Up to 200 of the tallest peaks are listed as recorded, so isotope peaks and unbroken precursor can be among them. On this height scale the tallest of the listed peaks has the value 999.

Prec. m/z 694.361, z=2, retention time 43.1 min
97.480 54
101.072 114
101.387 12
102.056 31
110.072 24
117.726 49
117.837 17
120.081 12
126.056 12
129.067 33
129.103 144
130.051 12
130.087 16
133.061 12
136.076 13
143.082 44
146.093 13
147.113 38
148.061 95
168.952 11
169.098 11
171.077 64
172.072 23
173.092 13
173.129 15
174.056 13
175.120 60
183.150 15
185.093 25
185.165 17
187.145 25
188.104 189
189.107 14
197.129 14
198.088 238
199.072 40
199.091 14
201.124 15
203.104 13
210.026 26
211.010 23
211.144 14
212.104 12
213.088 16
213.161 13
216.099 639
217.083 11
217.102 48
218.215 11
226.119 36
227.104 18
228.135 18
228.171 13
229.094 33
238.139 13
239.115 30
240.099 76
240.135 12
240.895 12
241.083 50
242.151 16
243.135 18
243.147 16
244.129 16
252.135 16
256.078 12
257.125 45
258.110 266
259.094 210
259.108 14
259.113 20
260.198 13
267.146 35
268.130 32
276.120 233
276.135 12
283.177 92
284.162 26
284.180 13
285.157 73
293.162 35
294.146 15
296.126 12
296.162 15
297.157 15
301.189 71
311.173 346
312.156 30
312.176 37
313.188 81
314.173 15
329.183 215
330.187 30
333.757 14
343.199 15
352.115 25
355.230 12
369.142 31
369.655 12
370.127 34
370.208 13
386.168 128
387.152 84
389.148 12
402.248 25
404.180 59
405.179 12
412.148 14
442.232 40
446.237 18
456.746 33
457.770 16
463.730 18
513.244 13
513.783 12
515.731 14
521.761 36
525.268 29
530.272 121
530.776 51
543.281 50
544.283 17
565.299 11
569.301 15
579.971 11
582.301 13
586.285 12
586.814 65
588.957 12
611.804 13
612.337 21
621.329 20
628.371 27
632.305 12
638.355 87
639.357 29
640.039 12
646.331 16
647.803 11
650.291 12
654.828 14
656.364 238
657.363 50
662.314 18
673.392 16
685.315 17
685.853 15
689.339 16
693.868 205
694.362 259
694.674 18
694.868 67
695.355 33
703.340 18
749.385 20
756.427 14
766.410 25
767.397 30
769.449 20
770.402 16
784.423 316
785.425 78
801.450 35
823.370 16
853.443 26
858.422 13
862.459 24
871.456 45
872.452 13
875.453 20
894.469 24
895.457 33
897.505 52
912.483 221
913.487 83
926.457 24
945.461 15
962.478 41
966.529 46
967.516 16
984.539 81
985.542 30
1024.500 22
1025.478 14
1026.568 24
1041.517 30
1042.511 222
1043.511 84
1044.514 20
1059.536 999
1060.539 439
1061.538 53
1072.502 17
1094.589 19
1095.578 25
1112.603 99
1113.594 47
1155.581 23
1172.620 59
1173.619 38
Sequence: NTLPSKETIQQE (confident)
Explained intensity: 64% | Bond coverage: 9 of 11 | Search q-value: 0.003 | Observed mass: 1386.707 Da | Order not shown by the fragments: N1-T2, K6-E7
Fragment ions: Imm-Q 101.072 | Imm-E 102.056 | y_1-H2O 130.051 | y_1 148.061 | LP-CO internal 183.150 | PS internal 185.093 | a_2 188.104 | a_2 isotope 189.107 | b_2-H2O 198.088 | b_2-NH3 199.072 | b_2-H2O isotope 199.091 | LP internal 211.144 | b_2 216.099 | b_2 isotope 217.102 | IQ internal 242.151 | QQ internal 257.125 | y_2-H2O 258.110 | y_2-NH3 259.094 | y_2-H2O isotope 259.113 | y_2 276.120 | a_3 301.189 | b_3-H2O 311.173 | b_3-NH3 312.156 | b_3-H2O isotope 312.176 | PSK internal 313.188 | b_3 329.183 | b_3 isotope 330.187 | TIQ internal 343.199 | IQQ internal 370.208 | y_3-H2O 386.168 | y_3-NH3 387.152 | y_3 404.180 | y_3 isotope 405.179 | PSKE internal 442.232 | y_9-NH3^2 521.761 | y_9^2 530.272 | y_9^2 isotope 530.776 | PSKET internal 543.281 | PSKET internal isotope 544.283 | y_10^2 586.814 | PSKETI internal 656.364 | PSKETI internal isotope 657.363 | precursor^2 694.362 | precursor^2 isotope 694.868 | b_7 770.402 | b_8-H2O 853.443 | y_7-NH3 858.422 | b_8 871.456 | b_8 isotope 872.452 | y_7 875.453 | y_8-NH3 945.461 | y_8 962.478 | b_9-H2O 966.529 | b_9-NH3 967.516 | b_9 984.539 | b_9 isotope 985.542 | y_9-H2O 1041.517 | y_9-NH3 1042.511 | y_9-NH3 isotope 1043.511 | y_9-NH3 2nd isotope 1044.514 | y_9 1059.536 | y_9 isotope 1060.539 | y_9 2nd isotope 1061.538 | b_10-H2O 1094.589 | b_10-NH3 1095.578 | b_10 1112.603 | y_10 1172.620 | y_10 isotope 1173.619

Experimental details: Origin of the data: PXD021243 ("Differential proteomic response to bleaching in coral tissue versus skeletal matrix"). Enzymatic digestion was performed using trypsin. Data were collected with HCD fragmentation on Q Exactive.